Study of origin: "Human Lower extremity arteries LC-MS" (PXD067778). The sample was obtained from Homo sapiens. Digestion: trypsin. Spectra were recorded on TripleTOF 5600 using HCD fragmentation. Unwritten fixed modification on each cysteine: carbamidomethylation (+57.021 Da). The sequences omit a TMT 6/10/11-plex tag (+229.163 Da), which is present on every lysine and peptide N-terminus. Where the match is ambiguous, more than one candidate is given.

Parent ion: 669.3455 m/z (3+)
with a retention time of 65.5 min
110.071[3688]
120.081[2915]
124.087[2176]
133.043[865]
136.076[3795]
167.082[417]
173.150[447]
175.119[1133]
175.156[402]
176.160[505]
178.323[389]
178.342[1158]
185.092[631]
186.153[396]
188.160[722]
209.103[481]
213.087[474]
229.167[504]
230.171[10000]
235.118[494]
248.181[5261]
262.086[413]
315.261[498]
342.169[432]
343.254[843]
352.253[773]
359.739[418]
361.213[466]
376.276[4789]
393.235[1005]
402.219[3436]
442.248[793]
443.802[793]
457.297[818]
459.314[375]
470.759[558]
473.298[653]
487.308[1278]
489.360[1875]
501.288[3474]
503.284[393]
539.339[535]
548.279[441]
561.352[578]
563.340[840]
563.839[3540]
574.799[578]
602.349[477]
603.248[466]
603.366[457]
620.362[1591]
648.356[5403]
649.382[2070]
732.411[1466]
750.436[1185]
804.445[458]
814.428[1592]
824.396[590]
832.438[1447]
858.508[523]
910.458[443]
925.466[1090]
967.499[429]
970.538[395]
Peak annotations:
120.081 immonium F
133.043 immonium C(cam)
136.076 immonium Y
230.171 tag ion
376.276 y1
402.219 b2
489.360 y2
501.288 b3
620.362 a4
648.356 b4
750.436 y4
804.445 a6
814.428 b6-H2O
832.438 b6
Likeliest peptide: GDVFPSYTCTCLK
Posterior probability: 99%
Error: +4.6 ppm
Intensity explained: 49%
Cleavages seen: 7 of 12
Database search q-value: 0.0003
Species: Homo sapiens
Residues the ladder does not order: G1-D2, P5-S6, Y7-C9, T10-C11